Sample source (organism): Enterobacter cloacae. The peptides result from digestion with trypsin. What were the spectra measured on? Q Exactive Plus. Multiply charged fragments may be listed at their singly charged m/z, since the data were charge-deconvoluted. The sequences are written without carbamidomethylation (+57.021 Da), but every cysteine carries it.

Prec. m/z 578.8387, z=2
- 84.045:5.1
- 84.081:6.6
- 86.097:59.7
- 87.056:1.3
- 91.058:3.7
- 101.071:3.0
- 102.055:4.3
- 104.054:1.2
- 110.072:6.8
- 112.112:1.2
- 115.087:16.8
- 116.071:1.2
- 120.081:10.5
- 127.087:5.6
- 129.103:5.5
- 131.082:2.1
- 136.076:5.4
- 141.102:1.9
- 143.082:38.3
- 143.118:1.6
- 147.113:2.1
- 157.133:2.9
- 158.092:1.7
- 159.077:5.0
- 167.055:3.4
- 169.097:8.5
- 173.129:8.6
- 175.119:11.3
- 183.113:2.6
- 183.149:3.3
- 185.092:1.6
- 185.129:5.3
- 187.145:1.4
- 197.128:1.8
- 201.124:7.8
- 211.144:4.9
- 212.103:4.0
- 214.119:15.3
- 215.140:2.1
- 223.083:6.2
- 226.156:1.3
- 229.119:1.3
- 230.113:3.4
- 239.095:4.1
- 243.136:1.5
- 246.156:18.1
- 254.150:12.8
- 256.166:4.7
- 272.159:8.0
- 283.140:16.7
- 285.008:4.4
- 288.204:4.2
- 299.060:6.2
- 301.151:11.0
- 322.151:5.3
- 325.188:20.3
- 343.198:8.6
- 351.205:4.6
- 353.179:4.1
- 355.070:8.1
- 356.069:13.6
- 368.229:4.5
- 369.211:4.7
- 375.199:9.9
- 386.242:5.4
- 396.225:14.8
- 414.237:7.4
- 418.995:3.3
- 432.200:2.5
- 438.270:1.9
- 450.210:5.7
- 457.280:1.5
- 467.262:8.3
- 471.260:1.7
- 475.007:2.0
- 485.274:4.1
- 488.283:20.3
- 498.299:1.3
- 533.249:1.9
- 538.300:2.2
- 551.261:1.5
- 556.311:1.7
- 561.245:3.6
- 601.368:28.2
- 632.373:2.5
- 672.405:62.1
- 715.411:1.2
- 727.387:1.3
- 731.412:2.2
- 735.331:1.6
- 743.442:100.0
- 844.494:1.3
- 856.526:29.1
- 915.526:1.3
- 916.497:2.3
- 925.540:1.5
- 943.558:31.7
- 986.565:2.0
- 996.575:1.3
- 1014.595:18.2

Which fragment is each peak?
ion	m/z
y1	175.119
y2	246.156
y3	375.199
y4	488.283
y5	601.368
y6	672.405
y7	743.442
y8	856.526
y9	943.558
y10	1014.595
b2	143.082
b3	214.119
b4	301.151
b5	414.237
b6	485.274
b7	556.311
y1-NH3	158.092
y4-NH3	471.260
y9-H2O	925.540
b4-H2O	283.140
b5-H2O	396.225
b6-H2O	467.262
b7-H2O	538.300
a2	115.087
a5	386.242
a6	457.280
internal-AS-CO	131.082
internal-LA-CO	157.133
internal-AS	159.077
internal-SL-CO	173.129
internal-SL-H2O	183.113
internal-LA	185.129
internal-SL	201.124
internal-AAS-H2O	212.103
internal-LE-CO	215.140
internal-AAS	230.113
internal-LE	243.136
internal-ASL-H2O	254.150
internal-LAA	256.166
internal-ASL	272.159
internal-AASL	343.198
immonium E-H2O	84.045
immonium L/I	86.097
immonium E	102.055

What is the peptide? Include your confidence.
AAASLAAILEAR
Assignment confidence: 0.99

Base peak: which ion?
m/z: 743.442 | Ion: y7 | Description: the last 7 residues (AAILEAR), charge 1+